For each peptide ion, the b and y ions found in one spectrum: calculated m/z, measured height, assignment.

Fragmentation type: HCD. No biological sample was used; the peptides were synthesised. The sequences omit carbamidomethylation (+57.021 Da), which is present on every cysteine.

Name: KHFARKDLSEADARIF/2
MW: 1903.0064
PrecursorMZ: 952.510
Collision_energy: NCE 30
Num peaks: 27
266.161 25 b2
279.170 14 y2
413.230 12 b3
435.271 11 y3
506.309 999 y4
606.828 6 b10²⁺
621.336 12 y5
640.368 40 b5
692.373 73 y6
699.860 21 b12²⁺
735.378 17 b13²⁺
746.399 16 y13²⁺
768.463 39 b6
813.429 241 b14²⁺
819.934 31 y14²⁺
821.415 8 y7
869.971 119 b15²⁺
883.490 234 b7
888.463 43 y15²⁺
908.447 27 y8
996.574 17 b8
1021.531 192 y9
1136.558 34 y10
1212.648 51 b10
1264.653 34 y11
1283.686 10 b11
1398.712 250 b12

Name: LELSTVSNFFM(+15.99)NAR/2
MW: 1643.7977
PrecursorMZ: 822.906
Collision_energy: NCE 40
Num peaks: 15
175.119 499 y1
243.134 999 b2
246.156 46 y2
356.218 168 b3
360.199 90 y3
443.250 86 b4
507.234 111 y4
654.303 161 y5
801.371 131 y6
915.414 78 y7
1002.446 430 y8
1101.515 187 y9
1138.578 243 b10
1202.562 98 y10
1289.594 153 y11

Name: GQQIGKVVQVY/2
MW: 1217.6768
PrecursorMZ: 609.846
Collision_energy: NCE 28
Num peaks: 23
182.081 641 y1
186.087 637 b2
281.150 658 y2
306.677 9 b6²⁺
314.146 754 b3
356.211 26 b7²⁺
368.224 24 y6²⁺
405.745 114 b8²⁺
409.208 140 y3
427.230 252 b4
469.775 440 b9²⁺
484.251 54 b5
517.306 52 y9²⁺
519.309 205 b10²⁺
612.346 76 b6
711.415 316 b7
735.440 86 y6
792.461 656 y7
810.483 526 b8
905.545 407 y8
938.542 999 b9
1033.604 304 y9
1037.610 208 b10

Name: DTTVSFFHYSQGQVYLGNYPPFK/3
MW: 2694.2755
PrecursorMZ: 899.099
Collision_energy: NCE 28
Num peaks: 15
147.113 299 y1
217.082 201 b2
318.130 73 b3
391.234 141 y3
417.198 97 b4
488.287 914 y4
651.350 118 y5
749.833 225 b13²⁺
765.393 169 y6
799.368 342 b14²⁺
822.414 999 y7
935.499 506 y8
1098.562 571 y9
1140.050 140 y19²⁺
1197.630 190 y10

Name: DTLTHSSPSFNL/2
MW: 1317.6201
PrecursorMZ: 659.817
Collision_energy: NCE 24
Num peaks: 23
132.102 150 y1
217.082 141 b2
246.145 999 y2
393.213 160 y3
420.198 41 b8²⁺
431.214 34 b4
463.714 77 b9²⁺
480.245 24 y4
537.249 266 b10²⁺
551.780 18 y10²⁺
568.273 102 b5
577.298 464 y5
594.270 629 b11²⁺
655.305 128 b6
664.330 25 y6
742.337 782 b7
839.389 44 b8
888.421 40 y8
926.421 618 b9
989.469 55 y9
1073.490 817 b10
1102.553 35 y10
1187.533 225 b11

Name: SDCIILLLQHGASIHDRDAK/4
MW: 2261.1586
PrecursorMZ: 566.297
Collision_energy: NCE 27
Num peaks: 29
147.113 124 y1
203.066 204 b2
218.150 208 y2
363.097 361 b3
371.186 40 y6²⁺
402.871 27 y11³⁺
476.181 117 b4
483.252 95 y13³⁺
489.278 33 y4
520.946 252 y14³⁺
535.273 76 y10²⁺
558.641 521 y15³⁺
596.336 999 y16³⁺
597.321 61 b10²⁺
603.802 214 y11²⁺
604.305 126 y5
634.030 264 y17³⁺
667.832 152 y12²⁺
682.346 46 b18³⁺
687.374 311 y18³⁺
702.349 83 b6
724.374 293 y13²⁺
725.716 45 y19³⁺
741.364 32 y6
761.408 28 b14²⁺
780.916 476 y14²⁺
815.433 295 b7
837.458 360 y15²⁺
894.000 243 y16²⁺